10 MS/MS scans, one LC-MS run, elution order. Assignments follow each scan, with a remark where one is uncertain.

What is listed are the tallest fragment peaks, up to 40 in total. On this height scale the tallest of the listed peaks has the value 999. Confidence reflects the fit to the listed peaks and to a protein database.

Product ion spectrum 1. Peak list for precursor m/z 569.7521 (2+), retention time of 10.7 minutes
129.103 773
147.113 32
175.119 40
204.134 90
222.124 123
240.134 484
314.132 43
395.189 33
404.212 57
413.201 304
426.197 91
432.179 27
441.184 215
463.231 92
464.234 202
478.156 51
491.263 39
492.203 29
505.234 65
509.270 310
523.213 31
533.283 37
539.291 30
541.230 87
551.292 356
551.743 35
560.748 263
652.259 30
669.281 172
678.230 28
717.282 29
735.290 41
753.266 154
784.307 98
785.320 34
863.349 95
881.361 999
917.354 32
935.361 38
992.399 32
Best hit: EKPDQDAEGK with a sodium ion in place of a proton (+21.982 Da); the site is not settled
Certainty: highly likely, 90%
Protein match: Brain acid soluble protein 1 (BASP1, P80723)
Measured neutral mass: 1137.490 Da
What each peak is:
129.103 773 y(1)-H2O
147.113 32 y(1)
175.119 40 none
204.134 90 y(2)
222.124 123 none
240.134 484 b(2)-H2O
314.132 43 none
395.189 33 none
404.212 57 y(4)
413.201 304 none
426.197 91 none
432.179 27 y(8)-H2O 2+
441.184 215 y(8) 2+
463.231 92 none
464.234 202 none
478.156 51 internal PD(na)QD
491.263 39 none
492.203 29 b(4)
505.234 65 y(9) 2+
509.270 310 none
523.213 31 none
533.283 37 none
539.291 30 none
541.230 87 none
551.292 356 none
551.743 35 none
560.748 263 p-H2O 2+
652.259 30 none
669.281 172 none
678.230 28 internal PD(na)QDAE
717.282 29 b(6)-H2O
735.290 41 b(6)
753.266 154 none
784.307 98 y(7)
785.320 34 none
863.349 95 y(8)-H2O
881.361 999 y(8)
917.354 32 b(8)-H2O
935.361 38 b(8)
992.399 32 b(9)

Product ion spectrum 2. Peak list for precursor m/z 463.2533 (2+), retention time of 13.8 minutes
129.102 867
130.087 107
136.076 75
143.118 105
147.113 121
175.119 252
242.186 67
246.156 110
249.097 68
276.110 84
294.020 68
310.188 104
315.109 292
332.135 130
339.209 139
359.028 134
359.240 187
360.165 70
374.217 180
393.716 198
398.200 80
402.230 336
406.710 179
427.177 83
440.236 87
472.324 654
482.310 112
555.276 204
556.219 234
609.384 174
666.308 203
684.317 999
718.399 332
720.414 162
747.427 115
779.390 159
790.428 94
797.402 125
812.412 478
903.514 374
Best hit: KLSASYEK
Certainty: about even, 50%
Measured neutral mass: 924.492 Da
What each peak is:
129.102 867 y(1)-H2O
130.087 107 y(1)-NH3
136.076 75 Y immonium
143.118 105 none
147.113 121 y(1)
175.119 252 none
242.186 67 b(2)
246.156 110 none
249.097 68 none
276.110 84 none
294.020 68 none
310.188 104 none
315.109 292 none
332.135 130 none
339.209 139 none
359.028 134 none
359.240 187 none
360.165 70 none
374.217 180 none
393.716 198 none
398.200 80 none
402.230 336 none
406.710 179 none
427.177 83 none
440.236 87 none
472.324 654 none
482.310 112 none
555.276 204 none
556.219 234 none
609.384 174 none
666.308 203 y(6)-H2O
684.317 999 y(6)
718.399 332 none
720.414 162 none
747.427 115 none
779.390 159 b(7)
790.428 94 none
797.402 125 y(7)
812.412 478 none
903.514 374 none

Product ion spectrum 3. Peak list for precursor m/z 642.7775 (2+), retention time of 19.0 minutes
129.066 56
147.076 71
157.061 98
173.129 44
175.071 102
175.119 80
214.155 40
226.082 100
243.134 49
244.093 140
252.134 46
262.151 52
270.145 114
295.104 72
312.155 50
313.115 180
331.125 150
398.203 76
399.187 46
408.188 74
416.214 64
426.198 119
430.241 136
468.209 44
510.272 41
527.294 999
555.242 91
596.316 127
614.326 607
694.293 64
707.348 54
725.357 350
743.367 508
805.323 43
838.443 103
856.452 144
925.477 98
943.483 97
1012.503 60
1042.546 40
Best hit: SSS(ph)SLESPPASR
Certainty: more likely than not, 75%
Other candidates: SSSS(ph)LESPPASR - less likely, 10%; SS(ph)SSLESPPASR - less likely, 10%
These differ only in where the modification sits.
Protein match: Phakinin (BFSP2, Q13515)
Measured neutral mass: 1283.540 Da
What each peak is (top candidate):
129.066 56 none
147.076 71 a(2)
157.061 98 b(2)-H2O
173.129 44 none
175.071 102 b(2)
175.119 80 y(1)
214.155 40 none
226.082 100 none
243.134 49 internal LE
244.093 140 b(3)-H3PO4
252.134 46 none
262.151 52 y(2)
270.145 114 none
295.104 72 none
312.155 50 none
313.115 180 none
331.125 150 b(4)-H3PO4
398.203 76 none
399.187 46 none
408.188 74 none
416.214 64 none
426.198 119 none
430.241 136 y(4)
468.209 44 none
510.272 41 y(5)-NH3
527.294 999 y(5)
555.242 91 none
596.316 127 y(6)-H2O
614.326 607 y(6)
694.293 64 none
707.348 54 none
725.357 350 y(7)-H2O
743.367 508 y(7)
805.323 43 none
838.443 103 y(8)-H2O
856.452 144 y(8)
925.477 98 y(9)-H2O
943.483 97 y(9)
1012.503 60 y(10)-H3PO4
1042.546 40 none

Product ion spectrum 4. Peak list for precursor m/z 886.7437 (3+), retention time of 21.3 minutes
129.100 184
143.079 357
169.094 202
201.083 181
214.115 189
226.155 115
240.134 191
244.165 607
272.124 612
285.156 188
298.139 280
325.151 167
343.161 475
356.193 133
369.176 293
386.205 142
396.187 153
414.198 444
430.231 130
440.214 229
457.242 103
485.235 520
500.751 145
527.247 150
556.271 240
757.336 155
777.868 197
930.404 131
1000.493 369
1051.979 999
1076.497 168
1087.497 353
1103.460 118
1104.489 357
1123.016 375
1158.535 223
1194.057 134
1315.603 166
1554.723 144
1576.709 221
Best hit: AAEAAAAPAESAAPAAGEEPSKEEGEPK with a sodium ion in place of a proton (+21.982 Da) (unlocalised)
Certainty: about even, 40%
Measured neutral mass: 2657.209 Da
What each peak is:
129.100 184 none
143.079 357 none
169.094 202 none
201.083 181 none
214.115 189 none
226.155 115 y(2)-H2O
240.134 191 internal AAP
244.165 607 y(2)
272.124 612 b(3)
285.156 188 internal AAAA
298.139 280 none
325.151 167 b(4)-H2O
343.161 475 b(4)
356.193 133 none
369.176 293 none
386.205 142 a(5)
396.187 153 b(5)-H2O
414.198 444 b(5)
430.231 130 y(4)
440.214 229 none
457.242 103 a(6)
485.235 520 b(6)
500.751 145 y(9) 2+
527.247 150 none
556.271 240 b(7)
757.336 155 none
777.868 197 y(15) 2+
930.404 131 none
1000.493 369 y(9)
1051.979 999 y(21) 2+
1076.497 168 a(13)
1087.497 353 y(22) 2+
1103.460 118 none
1104.489 357 b(13)
1123.016 375 y(23) 2+
1158.535 223 y(24) 2+
1194.057 134 y(25) 2+
1315.603 166 y(12)
1554.723 144 y(15)
1576.709 221 none

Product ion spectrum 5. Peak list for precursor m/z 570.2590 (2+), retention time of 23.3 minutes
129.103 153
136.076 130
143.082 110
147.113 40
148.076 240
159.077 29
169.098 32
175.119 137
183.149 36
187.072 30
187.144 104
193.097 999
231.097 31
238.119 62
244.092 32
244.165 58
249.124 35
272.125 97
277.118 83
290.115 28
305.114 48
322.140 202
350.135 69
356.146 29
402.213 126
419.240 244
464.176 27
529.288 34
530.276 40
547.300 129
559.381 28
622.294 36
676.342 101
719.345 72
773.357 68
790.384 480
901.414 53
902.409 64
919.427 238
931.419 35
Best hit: (cam)-YENEQPFR
Certainty: highly likely, 85%
Chemical formula: C50H70N14O17
Protein match: Phakinin (BFSP2, Q13515)
Measured neutral mass: 1138.503 Da
What each peak is:
129.103 153 none
136.076 130 Y immonium
143.082 110 none
147.113 40 none
148.076 240 none
159.077 29 none
169.098 32 none
175.119 137 y(1)
183.149 36 none
187.072 30 none
187.144 104 none
193.097 999 a(1)
231.097 31 none
238.119 62 none
244.092 32 internal EN
244.165 58 none
249.124 35 none
272.125 97 none
277.118 83 none
290.115 28 none
305.114 48 none
322.140 202 a(2)
350.135 69 b(2)
356.146 29 none
402.213 126 y(3)-NH3
419.240 244 y(3)
464.176 27 b(3)
529.288 34 y(4)-H2O
530.276 40 y(4)-NH3
547.300 129 y(4)
559.381 28 none
622.294 36 none
676.342 101 y(5)
719.345 72 none
773.357 68 y(6)-NH3
790.384 480 y(6)
901.414 53 y(7)-H2O
902.409 64 none
919.427 238 y(7)
931.419 35 none

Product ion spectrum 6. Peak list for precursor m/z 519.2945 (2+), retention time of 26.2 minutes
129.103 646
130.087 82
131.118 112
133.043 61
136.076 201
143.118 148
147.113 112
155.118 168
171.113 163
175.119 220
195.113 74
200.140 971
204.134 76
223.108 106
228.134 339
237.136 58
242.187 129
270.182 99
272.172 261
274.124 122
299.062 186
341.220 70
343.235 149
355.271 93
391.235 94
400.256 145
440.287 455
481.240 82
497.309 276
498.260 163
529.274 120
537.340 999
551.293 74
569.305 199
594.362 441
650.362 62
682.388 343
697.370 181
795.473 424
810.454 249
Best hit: (cam)-AVLC(cam)PPPVK
Certainty: more likely than not, 70%
Measured neutral mass: 1036.574 Da
What each peak is:
129.103 646 y(1)-H2O
130.087 82 y(1)-NH3
131.118 112 none
133.043 61 C(cam) immonium
136.076 201 none
143.118 148 none
147.113 112 y(1)
155.118 168 none
171.113 163 none
175.119 220 none
195.113 74 internal PP
200.140 971 a(2)
204.134 76 none
223.108 106 none
228.134 339 b(2)
237.136 58 none
242.187 129 none
270.182 99 none
272.172 261 none
274.124 122 internal LC(cam)
299.062 186 none
341.220 70 b(3)
343.235 149 y(3)
355.271 93 none
391.235 94 internal PPPV
400.256 145 none
440.287 455 y(4)
481.240 82 none
497.309 276 none
498.260 163 none
529.274 120 none
537.340 999 y(5)
551.293 74 none
569.305 199 none
594.362 441 none
650.362 62 none
682.388 343 none
697.370 181 y(6)
795.473 424 none
810.454 249 y(7)

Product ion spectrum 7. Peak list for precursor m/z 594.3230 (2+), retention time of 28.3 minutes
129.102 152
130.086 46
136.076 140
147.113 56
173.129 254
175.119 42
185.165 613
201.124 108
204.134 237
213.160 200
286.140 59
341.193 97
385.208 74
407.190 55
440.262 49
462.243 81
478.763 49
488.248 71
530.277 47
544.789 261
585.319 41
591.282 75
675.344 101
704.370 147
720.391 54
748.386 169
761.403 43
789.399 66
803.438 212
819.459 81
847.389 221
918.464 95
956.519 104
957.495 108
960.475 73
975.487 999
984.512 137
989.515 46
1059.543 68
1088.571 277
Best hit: VLGDVIEVHGK and a sodium ion in place of a proton (+21.982 Da), position not fixed by the fragments
Certainty: highly likely, 90%
Protein match: Alpha-crystallin B chain (CRYAB, P02511)
Measured neutral mass: 1186.631 Da
What each peak is:
129.102 152 y(1)-H2O
130.086 46 y(1)-NH3
136.076 140 none
147.113 56 y(1)
173.129 254 none
175.119 42 none
185.165 613 a(2)
201.124 108 none
204.134 237 y(2)
213.160 200 b(2)
286.140 59 internal LGD
341.193 97 y(3)
385.208 74 b(4)
407.190 55 none
440.262 49 y(4)
462.243 81 none
478.763 49 none
488.248 71 y(9) 2+
530.277 47 none
544.789 261 y(10) 2+
585.319 41 p-H2O 2+
591.282 75 y(5)
675.344 101 none
704.370 147 y(6)
720.391 54 a(7)
748.386 169 b(7)
761.403 43 none
789.399 66 none
803.438 212 y(7)
819.459 81 none
847.389 221 none
918.464 95 y(8)
956.519 104 a(9)
957.495 108 none
960.475 73 none
975.487 999 y(9)
984.512 137 b(9)
989.515 46 none
1059.543 68 none
1088.571 277 y(10)

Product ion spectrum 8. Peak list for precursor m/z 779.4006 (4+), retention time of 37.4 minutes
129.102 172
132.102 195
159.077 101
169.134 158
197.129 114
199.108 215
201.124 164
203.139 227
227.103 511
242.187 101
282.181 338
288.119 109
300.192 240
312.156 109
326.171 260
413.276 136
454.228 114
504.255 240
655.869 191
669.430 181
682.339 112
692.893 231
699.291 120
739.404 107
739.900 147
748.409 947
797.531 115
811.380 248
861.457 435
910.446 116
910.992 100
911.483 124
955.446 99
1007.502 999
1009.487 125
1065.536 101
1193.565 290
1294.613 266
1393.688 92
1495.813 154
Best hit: LSVLKGAKPDVSNGQPEVTGEPVELNTQAL with an aluminium ion in place of three protons (+23.958 Da) (unlocalised)
Certainty: about even, 40%
Measured neutral mass: 3113.573 Da
What each peak is:
129.102 172 none
132.102 195 y(1)
159.077 101 none
169.134 158 none
197.129 114 none
199.108 215 none
201.124 164 b(2)
203.139 227 y(2)
227.103 511 none
242.187 101 none
282.181 338 b(3)-H2O
288.119 109 none
300.192 240 b(3)
312.156 109 none
326.171 260 none
413.276 136 b(4)
454.228 114 none
504.255 240 none
655.869 191 none
669.430 181 b(7)
682.339 112 none
692.893 231 none
699.291 120 none
739.404 107 b(15)-NH3 2+
739.900 147 b(15)-NH3 2+ 13C
748.409 947 none
797.531 115 b(8)
811.380 248 none
861.457 435 none
910.446 116 none
910.992 100 none
911.483 124 none
955.446 99 none
1007.502 999 none
1009.487 125 none
1065.536 101 none
1193.565 290 none
1294.613 266 none
1393.688 92 none
1495.813 154 none

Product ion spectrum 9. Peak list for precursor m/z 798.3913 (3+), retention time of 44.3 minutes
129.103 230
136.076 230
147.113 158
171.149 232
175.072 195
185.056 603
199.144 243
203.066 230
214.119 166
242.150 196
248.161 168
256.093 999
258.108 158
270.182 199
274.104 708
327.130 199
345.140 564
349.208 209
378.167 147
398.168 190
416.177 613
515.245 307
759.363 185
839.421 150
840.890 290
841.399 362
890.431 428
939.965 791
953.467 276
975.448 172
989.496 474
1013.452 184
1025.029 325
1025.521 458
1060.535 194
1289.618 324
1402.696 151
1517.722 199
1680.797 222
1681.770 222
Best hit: DSAAAVVVYDITNVNSFQQTTK + a sodium ion in place of a proton (+21.982 Da) (site open)
Certainty: highly likely, 90%
Measured neutral mass: 2392.152 Da
What each peak is:
129.103 230 y(1)-H2O
136.076 230 Y immonium
147.113 158 y(1)
171.149 232 internal VV-CO
175.072 195 a(2)
185.056 603 b(2)-H2O
199.144 243 internal VV
203.066 230 b(2)
214.119 166 internal NV
242.150 196 internal AAV
248.161 168 y(2)
256.093 999 b(3)-H2O
258.108 158 none
270.182 199 internal AVV
274.104 708 b(3)
327.130 199 b(4)-H2O
345.140 564 b(4)
349.208 209 y(3)
378.167 147 none
398.168 190 b(5)-H2O
416.177 613 b(5)
515.245 307 b(6)
759.363 185 y(13) 2+
839.421 150 y(7)
840.890 290 y(14) 2+
841.399 362 y(14) 2+ 13C
890.431 428 y(15) 2+
939.965 791 y(16) 2+
953.467 276 y(8)
975.448 172 none
989.496 474 y(17) 2+
1013.452 184 b(10)
1025.029 325 y(18) 2+
1025.521 458 none
1060.535 194 y(19) 2+
1289.618 324 none
1402.696 151 none
1517.722 199 y(13)
1680.797 222 y(14)
1681.770 222 none

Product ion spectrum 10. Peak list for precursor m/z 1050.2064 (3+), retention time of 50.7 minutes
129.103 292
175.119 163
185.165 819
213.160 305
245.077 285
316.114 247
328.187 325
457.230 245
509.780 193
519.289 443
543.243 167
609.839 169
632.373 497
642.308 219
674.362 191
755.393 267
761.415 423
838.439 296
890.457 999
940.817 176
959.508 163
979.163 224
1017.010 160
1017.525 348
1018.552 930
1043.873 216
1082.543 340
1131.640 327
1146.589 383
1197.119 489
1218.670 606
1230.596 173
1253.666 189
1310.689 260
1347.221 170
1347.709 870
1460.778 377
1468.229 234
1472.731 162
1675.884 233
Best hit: VIDEANLTKMDLESQIESLKEELGSLSR as its M+1 isotope
Certainty: almost certain, 99%
Chemical formula: C133H227N35O50S
Protein match: Phakinin (BFSP2, Q13515)
Measured neutral mass: 3147.597 Da (M+1 peak)
What each peak is:
129.103 292 none
175.119 163 y(1)
185.165 819 a(2)
213.160 305 b(2)
245.077 285 internal DE
316.114 247 internal DEA
328.187 325 b(3)
457.230 245 b(4)
509.780 193 y(9) 2+
519.289 443 y(5)
543.243 167 none
609.839 169 y(11) 2+
632.373 497 y(6)
642.308 219 b(6)
674.362 191 y(12) 2+
755.393 267 b(7)
761.415 423 y(7)
838.439 296 y(15) 2+
890.457 999 y(8)
940.817 176 y(25) 3+
959.508 163 y(17) 2+
979.163 224 y(26) 3+
1017.010 160 none
1017.525 348 none
1018.552 930 y(9)
1043.873 216 p-H2O 3+
1082.543 340 y(19) 2+
1131.640 327 y(10)
1146.589 383 y(20) 2+
1197.119 489 y(21) 2+
1218.670 606 y(11)
1230.596 173 b(11)
1253.666 189 y(22) 2+
1310.689 260 y(23) 2+
1347.221 170 none
1347.709 870 y(12)
1460.778 377 none
1468.229 234 y(26) 2+
1472.731 162 b(13)
1675.884 233 y(15)

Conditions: Organism of origin: Homo sapiens. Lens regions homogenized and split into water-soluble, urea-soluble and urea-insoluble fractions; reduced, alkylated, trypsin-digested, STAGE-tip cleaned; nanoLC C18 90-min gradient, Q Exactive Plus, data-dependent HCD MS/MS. Sample conditions: material: lens fiber cells; extract: urea-insoluble fraction. The proteins underwent trypsin digestion. Fragmentation was carried out by HCD.